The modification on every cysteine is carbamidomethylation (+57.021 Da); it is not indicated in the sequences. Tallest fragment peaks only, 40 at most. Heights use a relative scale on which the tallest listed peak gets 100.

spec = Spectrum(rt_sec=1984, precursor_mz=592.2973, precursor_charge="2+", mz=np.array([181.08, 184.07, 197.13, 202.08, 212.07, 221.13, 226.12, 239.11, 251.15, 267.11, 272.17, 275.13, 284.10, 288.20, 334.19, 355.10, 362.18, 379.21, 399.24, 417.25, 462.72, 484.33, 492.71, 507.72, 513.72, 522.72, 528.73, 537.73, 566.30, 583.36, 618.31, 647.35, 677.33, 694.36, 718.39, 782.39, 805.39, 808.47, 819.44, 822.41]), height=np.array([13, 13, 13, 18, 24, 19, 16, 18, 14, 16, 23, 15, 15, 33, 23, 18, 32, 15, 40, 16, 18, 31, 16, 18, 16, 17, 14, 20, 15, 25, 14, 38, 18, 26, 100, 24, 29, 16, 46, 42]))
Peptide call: (-17.03)-QIHQQLYDR (high)
Modified residues: cyclisation to pyroglutamate on the N-terminus
Elemental formula: C52H78N16O16
Cleavages seen: 3 of 8
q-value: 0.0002
Protein match: Tubulin-specific chaperone D (TBCD, Q9BTW9)
Taxon: Homo sapiens
Measured neutral mass: 1182.580 Da
Order taken from the database: Q1-H3, L6-R9
Assignments: 197.13 a2, 334.19 a3, 379.21 int IHQ, 566.30 y4, 618.31 b5, 677.33 y5-NH3, 694.36 y5, 805.39 y6-NH3, 822.41 y6

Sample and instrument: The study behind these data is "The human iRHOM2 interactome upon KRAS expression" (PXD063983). The sample analysed here came from Homo sapiens. Experimental condition: material: cells (anti-HA immunoprecipitate); genotype: HA-iRhom2 wild type; treatment: KRAS G12V expression; medium: DMEM high glucose with 10% FBS; extract: anti-HA pull-down, on-bead tryptic digest. The peptides result from digestion with trypsin. Data were collected with HCD fragmentation on Q Exactive.